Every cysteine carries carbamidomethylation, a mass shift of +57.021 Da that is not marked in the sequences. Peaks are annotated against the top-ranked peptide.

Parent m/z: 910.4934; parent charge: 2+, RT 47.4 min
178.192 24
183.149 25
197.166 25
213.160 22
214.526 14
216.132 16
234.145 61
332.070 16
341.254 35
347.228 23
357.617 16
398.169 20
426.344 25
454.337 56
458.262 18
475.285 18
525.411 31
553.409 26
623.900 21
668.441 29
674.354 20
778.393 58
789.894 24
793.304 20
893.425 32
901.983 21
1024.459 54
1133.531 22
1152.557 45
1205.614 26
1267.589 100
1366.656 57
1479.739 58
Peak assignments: 234.145 y2 +SK; 347.228 y3 +I; 475.285 y4 +Q; 778.393 y7 +STD; 893.425 y8 +D; 1024.459 y9 +M; 1152.557 y10 +K; 1267.589 y11 +D; 1366.656 y12 +V; 1479.739 y13 +L; 789.894 y14++ +V; 341.254 b3 +KLV; 454.337 b4 +L; 553.409 b5 +V; 668.441 b6 +D; 216.132 y2-H2O; 458.262 y4-NH3; 426.344 a4; 525.411 a5; 901.983 prec-NH3++; 213.160 int. LV
Peptide call: KLVLVDKMDSTDQISK
How sure: near certain
Elemental formula: C78H138N20O27S; Precursor error: -2.1 ppm; Bond coverage: 11 of 15; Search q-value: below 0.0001; Protein: Interphotoreceptor matrix proteoglycan 2 (IMPG2, Q9BZV3); Order not fixed by the main ion series: K1-L2, S10-D12, S15-K16

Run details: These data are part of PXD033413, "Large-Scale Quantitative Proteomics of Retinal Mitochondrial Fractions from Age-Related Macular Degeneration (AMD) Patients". Sample organism: Homo sapiens. The sample: material: retinal pigment epithelium, organelle-enriched fraction; clinical group: early AMD (Minnesota Grading System stage 2). The digest was prepared with trypsin. Spectra from Orbitrap Fusion Lumos.